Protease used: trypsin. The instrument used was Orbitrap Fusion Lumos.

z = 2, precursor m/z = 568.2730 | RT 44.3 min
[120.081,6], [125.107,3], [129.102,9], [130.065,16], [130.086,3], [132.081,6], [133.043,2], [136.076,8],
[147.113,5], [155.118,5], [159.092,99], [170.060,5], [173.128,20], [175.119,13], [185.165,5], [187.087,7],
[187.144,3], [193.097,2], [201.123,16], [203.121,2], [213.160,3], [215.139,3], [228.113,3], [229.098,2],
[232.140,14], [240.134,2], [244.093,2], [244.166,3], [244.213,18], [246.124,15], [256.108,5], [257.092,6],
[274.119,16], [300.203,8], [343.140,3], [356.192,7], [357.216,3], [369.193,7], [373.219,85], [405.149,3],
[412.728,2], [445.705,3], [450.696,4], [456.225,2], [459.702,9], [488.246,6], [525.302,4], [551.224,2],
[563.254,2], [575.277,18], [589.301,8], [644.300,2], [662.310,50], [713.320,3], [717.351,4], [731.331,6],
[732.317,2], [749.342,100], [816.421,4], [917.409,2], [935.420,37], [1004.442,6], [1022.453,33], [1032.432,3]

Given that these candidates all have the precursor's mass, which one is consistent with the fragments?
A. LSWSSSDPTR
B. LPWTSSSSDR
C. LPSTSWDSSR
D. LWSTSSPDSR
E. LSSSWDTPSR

A
Ion types: b and y; matched: 9 for A, 2 for B, 2 for C, 6 for D and 5 for E.

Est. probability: 99%
Fragment annotation: 159.09: W immonium | 173.13: a_2 | 175.12: y_1 | 201.12: b_2 | 246.12: int SW-CO | 256.11: int SW-H2O | 274.12: int SW | 356.19: y_3-NH3 | 369.19: b_3-H2O | 373.22: y_3 | 456.23: b_4-H2O | 459.70: y_8-NH3²⁺ | 488.25: y_4 | 575.28: y_5 | 644.30: y_6-H2O | 662.31: y_6 | 731.33: y_7-H2O | 732.32: y_7-NH3 | 749.34: y_7 | 917.41: y_8-H2O | 935.42: y_8 | 1004.44: y_9-H2O | 1022.45: y_9